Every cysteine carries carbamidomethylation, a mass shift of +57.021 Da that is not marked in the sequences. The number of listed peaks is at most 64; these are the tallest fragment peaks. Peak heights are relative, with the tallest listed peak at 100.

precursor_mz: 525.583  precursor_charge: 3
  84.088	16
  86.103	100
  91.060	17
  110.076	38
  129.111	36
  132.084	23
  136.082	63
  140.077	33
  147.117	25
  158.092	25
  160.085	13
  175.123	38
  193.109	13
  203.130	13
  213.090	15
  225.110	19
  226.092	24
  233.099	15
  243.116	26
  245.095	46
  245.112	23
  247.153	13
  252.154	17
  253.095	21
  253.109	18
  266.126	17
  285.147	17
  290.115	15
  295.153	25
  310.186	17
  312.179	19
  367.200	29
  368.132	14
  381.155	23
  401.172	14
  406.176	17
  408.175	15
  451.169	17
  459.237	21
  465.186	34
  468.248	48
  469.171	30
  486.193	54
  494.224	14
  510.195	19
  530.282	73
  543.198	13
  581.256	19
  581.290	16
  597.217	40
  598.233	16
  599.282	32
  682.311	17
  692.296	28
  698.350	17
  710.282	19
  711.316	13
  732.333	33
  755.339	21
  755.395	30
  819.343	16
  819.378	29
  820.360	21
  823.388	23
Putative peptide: NQPM(ox)YGLGVMTGYK
Certainty: very strong
Bond coverage: 8 of 13 | Residues whose order the peaks leave open: N1-Q2, P3-L7
Peak annotations:
147.117 → y1 +K
310.186 → y2 +Y
367.200 → y3 +G
468.248 → y4 +T
599.282 → y5 +M
698.350 → y6 +V
755.395 → y7 +G
243.116 → b2 +NQ
820.360 → b7
581.290 → y5-H2O
226.092 → b2-NH3
469.171 → b4-H2O
312.179 → a3

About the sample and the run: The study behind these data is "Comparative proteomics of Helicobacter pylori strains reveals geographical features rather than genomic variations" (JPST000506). The sample: organism: Helicobacter pylori. Digestion of the proteins employed trypsin.